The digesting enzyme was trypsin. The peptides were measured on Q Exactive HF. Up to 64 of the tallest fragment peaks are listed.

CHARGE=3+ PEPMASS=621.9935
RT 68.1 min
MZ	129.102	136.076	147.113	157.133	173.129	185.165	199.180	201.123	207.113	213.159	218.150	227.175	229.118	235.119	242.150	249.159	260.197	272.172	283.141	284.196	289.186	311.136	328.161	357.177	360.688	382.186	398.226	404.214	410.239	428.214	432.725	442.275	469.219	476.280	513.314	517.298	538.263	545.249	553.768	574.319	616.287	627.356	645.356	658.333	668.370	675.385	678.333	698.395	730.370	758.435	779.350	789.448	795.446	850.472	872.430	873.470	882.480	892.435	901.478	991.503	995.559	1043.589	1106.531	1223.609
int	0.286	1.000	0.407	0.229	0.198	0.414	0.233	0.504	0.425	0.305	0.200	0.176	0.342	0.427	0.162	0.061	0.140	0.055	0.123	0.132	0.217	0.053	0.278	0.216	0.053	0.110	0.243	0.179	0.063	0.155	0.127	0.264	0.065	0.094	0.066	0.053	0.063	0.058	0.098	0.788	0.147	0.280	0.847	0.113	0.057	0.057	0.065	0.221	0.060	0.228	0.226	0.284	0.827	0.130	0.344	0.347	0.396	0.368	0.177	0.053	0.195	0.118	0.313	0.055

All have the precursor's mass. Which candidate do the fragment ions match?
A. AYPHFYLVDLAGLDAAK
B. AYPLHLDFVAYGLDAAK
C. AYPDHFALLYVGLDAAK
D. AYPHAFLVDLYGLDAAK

(A)
The matched b and y ions number 16 for A, 6 for B, 6 for C and 8 for D.

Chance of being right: 99%
Assignments:
| m/z | ion |
|---|---|
| 129.10 | y1-H2O |
| 136.08 | imm Y |
| 147.11 | y1 |
| 185.17 | int(LV-CO) |
| 201.12 | y2-NH3 |
| 207.11 | a2 |
| 213.16 | int(LV) |
| 218.15 | y2 |
| 229.12 | int(DL) |
| 235.12 | int(PH) |
| 242.15 | int(LAG) |
| 289.19 | y3 |
| 357.18 | int(DLAG) |
| 382.19 | int(PHF) |
| 404.21 | y4 |
| 469.22 | b4 |
| 517.30 | y5 |
| 545.25 | int(YPHF) |
| 553.77 | b9^2 |
| 574.32 | y6 |
| 616.29 | b5 |
| 645.36 | y7 |
| 658.33 | int(PHFYL) |
| 758.44 | y8 |
| 779.35 | b6 |
| 873.47 | y9 |
| 892.44 | b7 |
| 991.50 | b8 |
| 1106.53 | b9 |